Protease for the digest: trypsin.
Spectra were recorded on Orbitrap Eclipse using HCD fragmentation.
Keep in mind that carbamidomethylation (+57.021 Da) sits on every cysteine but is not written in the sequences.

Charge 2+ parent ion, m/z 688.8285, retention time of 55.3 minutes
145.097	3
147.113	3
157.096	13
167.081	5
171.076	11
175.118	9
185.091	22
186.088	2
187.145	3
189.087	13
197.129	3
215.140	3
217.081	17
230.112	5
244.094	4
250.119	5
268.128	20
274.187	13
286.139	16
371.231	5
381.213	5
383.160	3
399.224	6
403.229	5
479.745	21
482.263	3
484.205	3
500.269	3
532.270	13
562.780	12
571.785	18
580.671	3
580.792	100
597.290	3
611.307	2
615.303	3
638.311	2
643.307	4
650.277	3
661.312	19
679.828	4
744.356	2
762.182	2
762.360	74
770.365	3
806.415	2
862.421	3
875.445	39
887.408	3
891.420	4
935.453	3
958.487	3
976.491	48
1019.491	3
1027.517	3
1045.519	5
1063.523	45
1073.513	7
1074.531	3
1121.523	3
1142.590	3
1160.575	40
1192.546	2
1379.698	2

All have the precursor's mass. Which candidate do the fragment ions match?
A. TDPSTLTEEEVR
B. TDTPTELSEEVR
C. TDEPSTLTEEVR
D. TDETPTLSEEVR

The answer is A. Count the b and y ions that match: 13 for A, 8 for B, 8 for C and 8 for D.

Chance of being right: 99%
Assignments: 175.118: y1 +R, 274.187: y2 +V, 403.229: y3 +E, 532.270: y4 +E, 661.312: y5 +E, 762.360: y6 +T, 875.445: y7 +L, 976.491: y8 +T, 1063.523: y9 +S, 1160.575: y10 +P, 580.792: y10 2+, 217.081: b2 +TD, 615.303: b6, 643.307: y5-H2O, 744.356: y6-H2O, 958.487: y8-H2O, 479.745: y8-H2O 2+, 1045.519: y9-H2O, 571.785: y10-H2O 2+, 484.205: b5-H2O, 597.290: b6-H2O, 189.087: a2, 286.139: a3, 679.828: p-H2O 2+, 157.096: internal-PS-CO, 167.081: internal-PS-H2O, 185.091: internal-PS, 187.145: internal-TL-CO, 197.129: internal-TL-H2O, 215.140: internal-TL, 399.224: internal-PSTL, 500.269: internal-PSTLT